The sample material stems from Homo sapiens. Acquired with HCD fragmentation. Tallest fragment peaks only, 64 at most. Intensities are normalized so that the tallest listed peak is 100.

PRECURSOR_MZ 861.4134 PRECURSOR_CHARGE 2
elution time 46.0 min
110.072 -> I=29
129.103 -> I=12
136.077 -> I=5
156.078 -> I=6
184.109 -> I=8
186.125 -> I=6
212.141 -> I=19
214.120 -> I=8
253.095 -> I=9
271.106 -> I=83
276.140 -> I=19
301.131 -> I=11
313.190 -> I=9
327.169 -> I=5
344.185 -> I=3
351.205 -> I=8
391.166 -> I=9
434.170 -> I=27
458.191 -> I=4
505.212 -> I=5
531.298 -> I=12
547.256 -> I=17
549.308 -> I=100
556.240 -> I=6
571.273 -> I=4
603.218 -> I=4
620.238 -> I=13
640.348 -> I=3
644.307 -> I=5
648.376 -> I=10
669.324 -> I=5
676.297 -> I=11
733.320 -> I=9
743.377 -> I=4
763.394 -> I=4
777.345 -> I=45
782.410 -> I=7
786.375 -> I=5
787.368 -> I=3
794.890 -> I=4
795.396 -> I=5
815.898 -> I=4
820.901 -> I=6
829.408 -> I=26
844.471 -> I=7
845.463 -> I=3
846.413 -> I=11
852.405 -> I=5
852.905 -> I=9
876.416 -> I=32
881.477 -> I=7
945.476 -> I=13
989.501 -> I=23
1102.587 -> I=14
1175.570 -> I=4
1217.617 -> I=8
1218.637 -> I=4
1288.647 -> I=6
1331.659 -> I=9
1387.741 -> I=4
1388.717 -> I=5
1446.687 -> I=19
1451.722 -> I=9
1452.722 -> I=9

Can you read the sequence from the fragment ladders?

Precursor record: m/z 861.4134 | charge 2+ | neutral mass 1720.812 Da.

Reading the y ions from the C-terminus, with water plus a proton (19.018) as the start:
y2 271.106: +252.088 = tentatively D + H, order unknown
y3 434.170: +163.064 = Y
y4 547.256: +113.086 = L/I
y5 676.297: +129.041 = E
y6 777.345: +101.048 = T
y7 876.416: +99.071 = V
y8 989.501: +113.085 = L/I
y9 1102.587: +113.086 = L/I
y10 1217.617: +115.030 = D
y11 1331.659: +114.042 = N
y12 1446.687: +115.028 = D
From the final y ion to the full peptide (MH+): 275.13 = tentatively F + Q, or K + M(+15.99), order unknown

Start at 1.007 (a proton) and follow the b series from the N-terminus:
b2 276.140: +275.133 = tentatively F + Q, or K + M(+15.99), order unknown
b3 391.166: +115.026 = D
b4 505.212: +114.046 = N
b5 620.238: +115.026 = D
b6 733.320: +113.082 = L/I
b7 846.413: +113.093 = L/I
b8 945.476: +99.063 = V
b10 1175.570: +230.094 = tentatively E + T, or M + V, order unknown
b11 1288.647: +113.077 = L/I
b12 1451.722: +163.075 = Y
Gap from the last b ion to MH+ - H2O: 252.09 = tentatively D + H, order unknown

Sequence with mass gaps: [275.133]DNDLLVTELY[252.088]. Read L as L or I.

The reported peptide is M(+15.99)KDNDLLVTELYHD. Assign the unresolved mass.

Gap 275.133 -> M(+15.99)K (275.130)
Gap 252.088 -> HD (252.086)
The whole peptide comes to 1720.798 Da, against 1720.812 measured.

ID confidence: very strong, 99%
Interpreted peaks:
- y2, 271.106
- y3, 434.170
- y4, 547.256
- y5, 676.297
- y6, 777.345
- y7, 876.416
- y8, 989.501
- y9, 1102.587
- y10, 1217.617
- y11, 1331.659
- y12, 1446.687
- b2, 276.140
- b3, 391.166
- b4, 505.212
- b5, 620.238
- b6, 733.320
- b7, 846.413
- b8, 945.476
- b10, 1175.570
- b11, 1288.647
- b12, 1451.722
- b13²⁺, 794.890
- y2-H2O, 253.095
- b2-CH4SO, 212.141
- b3-CH4SO, 327.169
- b5-CH4SO, 556.240
- b5-NH3, 603.218
- b6-CH4SO, 669.324
- b7-CH4SO, 782.410
- b8-CH4SO, 881.477
- b13-NH3²⁺, 786.375
- prec-CH4SO²⁺, 829.408
- prec-H2O²⁺, 852.405
- prec-NH3²⁺, 852.905
- YH internal, 301.131
- TEL internal, 344.185
- DNDL internal, 458.191
- Imm-H, 110.072
- Imm-Y, 136.077
- b13²⁺+i, 795.396
- b12+i, 1452.722